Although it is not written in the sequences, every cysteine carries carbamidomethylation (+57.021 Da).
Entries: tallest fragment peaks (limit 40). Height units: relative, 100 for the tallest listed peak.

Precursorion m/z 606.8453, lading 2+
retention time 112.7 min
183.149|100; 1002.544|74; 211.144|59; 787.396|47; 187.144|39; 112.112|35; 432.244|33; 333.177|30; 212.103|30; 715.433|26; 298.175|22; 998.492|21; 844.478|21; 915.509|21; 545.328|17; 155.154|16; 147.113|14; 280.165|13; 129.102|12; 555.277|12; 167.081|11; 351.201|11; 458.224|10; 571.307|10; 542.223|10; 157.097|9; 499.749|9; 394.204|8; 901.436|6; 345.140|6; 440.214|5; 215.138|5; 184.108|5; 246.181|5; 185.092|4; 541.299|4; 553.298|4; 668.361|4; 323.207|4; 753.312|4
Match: (ac)-IAAAEGLIVGEK
Posterior probability: 0.80
Runners-up: none of these (0.20)
Marked peaks: 147.113 y1+, 333.177 y3+, 432.244 y4+, 545.328 y5+, 715.433 y7+, 844.478 y8+, 915.509 y9+, 298.175 b3+, 555.277 b6+, 668.361 b7+, 129.102 y1-H2O+, 280.165 b3-H2O+, 351.201 b4-H2O+

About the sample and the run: Sampled organism(s): Nautilia sp. PV-1. Experimental condition: strain: PV-1; material: cells; genome: NZ_CP026530. Protein cleavage by trypsin. The instrument was Q Exactive HF.